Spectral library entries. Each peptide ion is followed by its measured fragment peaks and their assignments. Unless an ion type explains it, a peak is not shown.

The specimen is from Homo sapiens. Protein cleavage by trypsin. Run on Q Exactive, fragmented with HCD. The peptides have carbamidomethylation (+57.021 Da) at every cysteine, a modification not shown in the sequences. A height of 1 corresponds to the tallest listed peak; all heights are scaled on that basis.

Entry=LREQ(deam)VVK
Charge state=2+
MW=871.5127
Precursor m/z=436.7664
129.103 (0.59) = y1-H2O
130.087 (0.47) = y1-NH3
147.114 (0.49) = y1
246.183 (0.14) = y2
253.168 (0.11) = b2-NH3
264.644 (0.04) = b4++
270.194 (0.05) = b2
371.242 (0.04) = a3
399.239 (0.06) = b3
428.253 (0.04) = precursor-NH3++
500.288 (0.15) = a4
528.282 (0.97) = b4
599.356 (0.27) = a5
603.345 (0.04) = y5
627.351 (1.00) = b5
698.424 (0.43) = a6
726.419 (0.41) = b6
//
Reliability: probable